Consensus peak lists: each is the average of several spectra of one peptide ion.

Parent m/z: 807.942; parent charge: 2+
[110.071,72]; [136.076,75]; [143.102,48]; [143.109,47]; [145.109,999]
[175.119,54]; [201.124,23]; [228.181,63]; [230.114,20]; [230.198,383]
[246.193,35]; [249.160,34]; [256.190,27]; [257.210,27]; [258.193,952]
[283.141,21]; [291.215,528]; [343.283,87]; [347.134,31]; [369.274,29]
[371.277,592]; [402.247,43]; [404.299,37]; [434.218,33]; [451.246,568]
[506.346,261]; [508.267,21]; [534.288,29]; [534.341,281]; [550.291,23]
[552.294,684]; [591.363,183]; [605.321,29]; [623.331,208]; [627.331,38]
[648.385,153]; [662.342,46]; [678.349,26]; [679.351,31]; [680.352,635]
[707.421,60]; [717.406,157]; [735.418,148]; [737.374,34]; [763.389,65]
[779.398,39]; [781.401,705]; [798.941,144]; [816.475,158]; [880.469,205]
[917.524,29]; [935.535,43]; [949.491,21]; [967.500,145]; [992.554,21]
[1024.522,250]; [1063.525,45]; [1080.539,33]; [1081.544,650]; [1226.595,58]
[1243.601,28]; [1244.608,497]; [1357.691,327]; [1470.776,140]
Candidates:
* (+144.10)-IIYGGSVTGATC(+57.02)K(+144.10) | 99%
Mods: an iTRAQ 4-plex tag on the N-terminus, carbamidomethylation on C12 and an iTRAQ 4-plex tag on K13
Formula: C65[13C]6H119N17[15N]2O21S
Cleavages seen: 12 of 12
Order not shown by the fragments: none
Ion assignments:
- y1, 291.22
- y2, 451.25
- y3, 552.29
- y4, 623.33
- y5, 680.35
- y6, 781.40
- y7, 880.47
- y8, 967.50
- y9, 1024.52
- y10, 1081.54
- y11, 1244.61
- y12, 1357.69
- y12++, 679.35
- b1, 258.19
- b2, 371.28
- b3, 534.34
- b4, 591.36
- b5, 648.39
- b6, 735.42
- b8, 935.54
- b9, 992.55
- y2-NH3, 434.22
- y3-H2O, 534.29
- y4-H2O, 605.32
- y5-H2O, 662.34
- y6-H2O, 763.39
- y8-H2O, 949.49
- y10-H2O, 1063.53
- y11-H2O, 1226.60
- b6-H2O, 717.41
- b7-H2O, 816.48
- b8-H2O, 917.52
- a1, 230.20
- a2, 343.28
- a3, 506.35
- a6, 707.42
- precursor-H2O++, 798.94
- internal-VT, 201.12
- internal-TGA, 230.11
- Y immonium, 136.08
- cleaved tag, 145.11

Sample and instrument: Sample from Plasmodium falciparum. Peptide fragmentation: HCD.